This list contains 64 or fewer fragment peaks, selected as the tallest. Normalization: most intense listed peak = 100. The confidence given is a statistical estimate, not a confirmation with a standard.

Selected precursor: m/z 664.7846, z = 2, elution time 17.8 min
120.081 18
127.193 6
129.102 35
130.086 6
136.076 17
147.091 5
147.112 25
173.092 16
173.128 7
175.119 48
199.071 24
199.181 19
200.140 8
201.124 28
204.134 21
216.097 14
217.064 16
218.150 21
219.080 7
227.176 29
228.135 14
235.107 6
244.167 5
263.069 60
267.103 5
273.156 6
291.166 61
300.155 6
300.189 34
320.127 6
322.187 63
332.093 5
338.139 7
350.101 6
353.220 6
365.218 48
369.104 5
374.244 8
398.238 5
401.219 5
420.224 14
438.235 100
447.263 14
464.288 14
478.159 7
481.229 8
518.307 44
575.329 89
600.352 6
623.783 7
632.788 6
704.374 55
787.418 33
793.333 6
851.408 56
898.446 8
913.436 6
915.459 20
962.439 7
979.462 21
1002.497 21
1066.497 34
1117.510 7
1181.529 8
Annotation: 120.081 (imm. F); 175.119 (y1); 199.071 (b2-CH4SO); 216.097 (SQ internal); 263.069 (b2); 322.187 (y2); 332.093 (b3-H2O); 350.101 (b3); 401.219 (GPVF internal); 478.159 (b4); 481.229 (y8-H2O^2); 518.307 (y4); 575.329 (y5); 632.788 (precursor-CH4SO^2); 704.374 (y6); 851.408 (y7); 962.439 (y8-NH3); 979.462 (y8); 1002.497 (y9-CH4SO); 1066.497 (y9); 1181.529 (y10)
Potential peptides:
* M[Oxidation]DSQM[Oxidation]EGPVFR (99%)
Modified residues: oxidation on M1 and oxidation on M5
Molecular formula: C54H85N15O20S2
Calculated mass: 1327.5537 Da

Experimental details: The digest was prepared with trypsin. Fragmentation was carried out by HCD.